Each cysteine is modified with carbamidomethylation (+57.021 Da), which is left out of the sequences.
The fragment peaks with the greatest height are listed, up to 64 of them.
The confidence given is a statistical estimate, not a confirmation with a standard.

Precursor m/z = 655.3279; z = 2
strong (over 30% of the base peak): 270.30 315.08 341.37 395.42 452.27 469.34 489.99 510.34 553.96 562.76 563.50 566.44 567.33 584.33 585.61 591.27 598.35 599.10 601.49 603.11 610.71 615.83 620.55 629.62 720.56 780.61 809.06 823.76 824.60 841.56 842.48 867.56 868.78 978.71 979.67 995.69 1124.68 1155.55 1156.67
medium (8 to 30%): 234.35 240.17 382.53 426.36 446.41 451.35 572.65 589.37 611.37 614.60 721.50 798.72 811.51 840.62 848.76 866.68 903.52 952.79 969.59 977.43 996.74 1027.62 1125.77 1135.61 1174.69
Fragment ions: 270.30 is y2 +DK(+8.01), 341.37 is y3 +A, 469.34 is y4 +Q, 584.33 is y5 +D, 720.56 is y6 +K(+8.01), 867.56 is y7 +F, 995.69 is y8 +Q, 1124.68 is y9 +E, 598.35 is y10^2+ +A, 315.08 is b3 +NAE, 841.56 is b7, 969.59 is b8 +Q, 1155.55 is b10 +AD, 451.35 is y4-H2O, 426.36 is b4-NH3, 721.50 is y6 13C, 996.74 is y8 13C, 1125.77 is y9 13C
Suggested sequence: NAEQFK(+8.01)DQADK(+8.01)
Conf.: 0.99
Formula: C42[13C]12H84N12[15N]4O21
Calculated mass: 1308.6281 Da
Bonds covered: 10 of 10
From protein: Myosin-9 (Myh9, Q8VDD5)
Precursor neutral mass: 1308.641 Da

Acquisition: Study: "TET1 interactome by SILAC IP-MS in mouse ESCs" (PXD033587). Taxonomy: Mus musculus. Experimental condition: material: embryonic stem cells; silac mix: empty vector IP (light) vs Tet1 FLAG IP (heavy). The digest was prepared with trypsin. Fragment spectra were generated by CID and measured on LTQ Orbitrap Velos. Fragment tolerance: 0.5 m/z.